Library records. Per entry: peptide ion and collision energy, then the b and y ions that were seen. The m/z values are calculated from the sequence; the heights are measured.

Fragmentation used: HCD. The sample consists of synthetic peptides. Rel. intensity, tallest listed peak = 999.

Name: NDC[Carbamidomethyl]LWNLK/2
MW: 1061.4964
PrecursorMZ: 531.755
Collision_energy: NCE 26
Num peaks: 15
147.11 190 y1
230.08 529 b2
260.20 170 y2
374.24 450 y3
390.11 400 b3
417.22 170 y6++
474.73 120 y7++
503.19 110 b4
560.32 999 y4
673.40 719 y5
689.27 50 b5
803.31 20 b6
833.43 949 y6
916.40 30 b7
948.46 220 y7

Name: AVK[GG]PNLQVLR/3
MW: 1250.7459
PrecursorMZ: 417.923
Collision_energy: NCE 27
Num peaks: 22
171.11 210 b2
175.12 220 y1
194.14 20 y3++
207.13 20 b3++
258.17 20 y4++
288.20 330 y2
312.68 30 b5++
314.71 30 y5++
369.22 70 b6++
387.27 999 y3
413.25 440 b3
420.26 240 y7++
510.30 60 b4
515.33 849 y4
539.32 40 b9++
541.33 599 y8++
624.35 270 b5
628.41 200 y5
737.43 100 b6
742.46 150 y6
839.51 280 y7
865.49 20 b7

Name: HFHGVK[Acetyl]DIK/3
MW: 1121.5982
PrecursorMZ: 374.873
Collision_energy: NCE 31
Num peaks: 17
147.11 999 y1
211.60 679 b3++
240.11 270 b4++
260.20 869 y2
285.13 559 b2
289.65 20 b5++
374.70 310 b6++
419.74 50 y7++
422.19 130 b3
432.21 669 b7++
479.21 280 b4
545.33 340 y4
578.28 539 b5
644.40 40 y5
701.42 140 y6
748.39 70 b6
863.42 140 b7

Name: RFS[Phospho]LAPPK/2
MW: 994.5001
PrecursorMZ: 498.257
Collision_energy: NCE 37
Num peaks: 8
147.11 330 y1
244.17 869 y2
304.18 100 b2
341.22 999 y3
412.26 20 y4
471.18 40 b3
584.26 160 b4
655.30 789 b5